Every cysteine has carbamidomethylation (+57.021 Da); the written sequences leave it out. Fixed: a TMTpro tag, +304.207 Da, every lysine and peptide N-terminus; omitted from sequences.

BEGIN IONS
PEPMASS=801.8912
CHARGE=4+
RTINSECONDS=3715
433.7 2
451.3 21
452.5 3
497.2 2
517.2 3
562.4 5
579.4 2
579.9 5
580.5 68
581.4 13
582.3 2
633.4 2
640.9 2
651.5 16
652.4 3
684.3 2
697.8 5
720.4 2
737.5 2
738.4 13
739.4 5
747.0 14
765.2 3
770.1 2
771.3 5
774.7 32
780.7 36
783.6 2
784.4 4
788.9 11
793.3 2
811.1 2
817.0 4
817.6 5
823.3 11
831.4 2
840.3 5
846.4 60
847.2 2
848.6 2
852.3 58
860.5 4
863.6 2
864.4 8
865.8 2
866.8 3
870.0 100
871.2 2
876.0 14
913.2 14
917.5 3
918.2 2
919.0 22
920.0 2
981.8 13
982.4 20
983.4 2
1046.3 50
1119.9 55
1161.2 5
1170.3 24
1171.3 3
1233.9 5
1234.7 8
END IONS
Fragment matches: y1 451.3 | y2 580.5 | y3 651.5 | y4 738.4 | y12^2+ 876.0 | b14^2+ 917.5 | b15^2+ 982.4 | b16^2+ 1046.3 | b17^2+ 1119.9 | b18^2+ 1170.3 | y2-H2O 562.4 | y1 iso1 452.5 | y2 iso1 581.4 | y3 iso1 652.4 | y4 iso1 739.4
Likeliest peptide: SQSEEQSEASSEHLEQFTQSAEK
Confidence: firm
Calculated mass: 3203.5352 Da
Share of listed intensity explained: 39%
Backbone bonds with an ion: 10 of 22
Protein: Soluble lamin-associated protein of 75 kDa (Fam169a, Q5XG69)
Taxon: Mus musculus
Precursor neutral mass: 3203.536 Da

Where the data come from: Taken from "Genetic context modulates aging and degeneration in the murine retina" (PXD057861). The sample comes from Mus musculus. Experimental condition: material: retina; mixed conditions: nine mouse strains at 4, 12 and 18 months, both sexes, plus pooled carrier channel. Protease used: trypsin. Tandem mass spectra were obtained on Orbitrap Eclipse by means of CID fragmentation. Fragment m/z values are accurate only to about 0.5.